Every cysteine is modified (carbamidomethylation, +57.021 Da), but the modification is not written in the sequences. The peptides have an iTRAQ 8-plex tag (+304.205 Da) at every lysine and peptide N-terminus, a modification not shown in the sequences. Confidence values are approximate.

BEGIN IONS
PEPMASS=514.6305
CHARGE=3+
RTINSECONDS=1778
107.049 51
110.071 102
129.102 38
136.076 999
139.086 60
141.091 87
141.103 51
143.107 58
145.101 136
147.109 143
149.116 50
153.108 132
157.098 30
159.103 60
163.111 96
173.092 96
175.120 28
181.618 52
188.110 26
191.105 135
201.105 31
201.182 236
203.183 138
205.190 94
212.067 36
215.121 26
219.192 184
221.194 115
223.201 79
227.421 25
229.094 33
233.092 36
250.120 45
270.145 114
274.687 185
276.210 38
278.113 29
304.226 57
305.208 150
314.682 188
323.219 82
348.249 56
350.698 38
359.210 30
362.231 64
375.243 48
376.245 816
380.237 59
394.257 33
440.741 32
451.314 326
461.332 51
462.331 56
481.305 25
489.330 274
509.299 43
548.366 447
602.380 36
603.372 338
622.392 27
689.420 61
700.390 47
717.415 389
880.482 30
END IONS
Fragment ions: 451.314 [y1 +K], 548.366 [y2 +P], 274.687 [y2(2+)], 376.245 [b1 +A], 489.330 [b2 +I], 603.372 [b3 +N], 717.415 [b4 +N], 880.482 [b5 +Y], 700.390 [b4-NH3], 348.249 [a1], 461.332 [a2], 689.420 [a4], 278.113 [int. NY], 136.076 [Y immonium], 305.208 [whole tag]
Rank 1: AINNYNPK
Estimated probability: 0.99
Theoretical neutral mass: 1540.8823 Da
Precursor mass error: -8.2 ppm
Share of listed intensity explained: 55%
Bond coverage: 7 of 7
Precursor neutral mass: 1540.870 Da

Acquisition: Organism: Capra hircus. Sample conditions: strain: Anhui white goat; material: ovary; itraq mix: prepubertal and pubertal ovaries. Enzymatic digestion was performed using trypsin. Instrument: Q Exactive HF.